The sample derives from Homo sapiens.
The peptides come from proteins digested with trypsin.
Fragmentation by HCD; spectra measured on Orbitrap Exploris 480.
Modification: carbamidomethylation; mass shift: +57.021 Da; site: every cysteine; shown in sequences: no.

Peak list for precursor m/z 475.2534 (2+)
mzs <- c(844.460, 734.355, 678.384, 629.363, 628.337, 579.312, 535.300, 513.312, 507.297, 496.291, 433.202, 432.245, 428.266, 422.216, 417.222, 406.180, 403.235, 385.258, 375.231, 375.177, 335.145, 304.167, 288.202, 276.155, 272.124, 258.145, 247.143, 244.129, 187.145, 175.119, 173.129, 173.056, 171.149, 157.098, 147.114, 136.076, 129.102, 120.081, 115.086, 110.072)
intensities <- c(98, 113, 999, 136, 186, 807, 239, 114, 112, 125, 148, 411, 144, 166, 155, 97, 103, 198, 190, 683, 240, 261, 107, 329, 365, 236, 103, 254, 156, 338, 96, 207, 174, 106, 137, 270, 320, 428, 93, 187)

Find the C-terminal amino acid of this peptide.
Lysine, written K.

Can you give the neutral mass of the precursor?
Computed: 948.492 Da. Method: (m/z − 1.00728) × 2.

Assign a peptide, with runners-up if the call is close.
DGVVFGVEK (confidence 0.99)

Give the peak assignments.
120.08 is F immonium | 129.10 is y1-H2O | 147.11 is y1 | 157.10 is internal GV | 173.06 is b2 | 244.13 is a3 | 247.14 is internal VF | 258.15 is y2-H2O | 272.12 is b3 | 276.16 is y2 | 304.17 is internal VFG | 403.24 is internal GVVF | 432.25 is y4 | 579.31 is y5 | 678.38 is y6